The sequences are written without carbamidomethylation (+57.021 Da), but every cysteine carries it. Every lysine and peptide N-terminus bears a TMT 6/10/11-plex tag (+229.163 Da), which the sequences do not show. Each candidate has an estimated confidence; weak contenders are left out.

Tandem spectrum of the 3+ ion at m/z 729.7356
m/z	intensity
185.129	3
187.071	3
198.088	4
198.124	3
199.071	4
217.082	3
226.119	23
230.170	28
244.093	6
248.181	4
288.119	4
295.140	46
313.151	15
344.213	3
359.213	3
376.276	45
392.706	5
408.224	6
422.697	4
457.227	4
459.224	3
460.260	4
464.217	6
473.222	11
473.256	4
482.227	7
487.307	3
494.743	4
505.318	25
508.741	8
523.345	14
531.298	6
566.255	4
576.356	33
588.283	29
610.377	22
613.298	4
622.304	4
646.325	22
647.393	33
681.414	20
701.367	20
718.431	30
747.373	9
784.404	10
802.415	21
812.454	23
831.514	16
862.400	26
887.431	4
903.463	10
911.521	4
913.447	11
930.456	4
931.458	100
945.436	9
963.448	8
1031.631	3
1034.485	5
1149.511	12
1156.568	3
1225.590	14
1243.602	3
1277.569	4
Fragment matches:
376.276: y1 +K
505.318: y2 +E
576.356: y3 +A
647.393: y4 +A
718.431: y5 +A
831.514: y6 +L
1031.631: y8 +SI
344.213: b1 +N
473.256: b2 +E
588.283: b3 +D
701.367: b4 +I
802.415: b5 +T
931.458: b6 +E
1156.568: b8 +PQ
1243.602: b9 +S
487.307: y2-18
784.404: b5-18
913.447: b6-18
1225.590: b9-18
903.463: a6
185.129: internal-LA
198.124: internal-PQ-28
226.119: internal-PQ
295.140: internal-PQS-18
313.151: internal-PQS
230.170: intact tag
Candidates:
- NEDITEPQSILAAAEK: 0.99
Mods: only the fixed ones
Error: +0.6 ppm
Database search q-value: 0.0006
Taxon: Homo sapiens
Observed mass: 2186.185 Da
Residues whose order the peaks leave open: P7-Q8
Looks chimeric with: ETADTDTADQVMASFK/3 at m/z 730.03, with b2 460.260, y2 523.345, b3 531.298, y3 610.377, b4 646.325, y4 681.414, b5 747.373, y5 812.454, b6 862.400, y6 911.521, b7 963.448, b8 1034.485, b9 1149.511, b10 1277.569

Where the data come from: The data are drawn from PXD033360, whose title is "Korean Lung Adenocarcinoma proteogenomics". Organism: Homo sapiens. Sample conditions: material: lung tissue; clinical group: never-smoker lung adenocarcinoma without EGFR or ALK alteration; extract: tryptic peptides, high-pH reversed-phase fraction, global proteome; fraction: 23. Proteins were subjected to digestion with trypsin. Fragmentation was carried out by HCD, with Q Exactive as the instrument.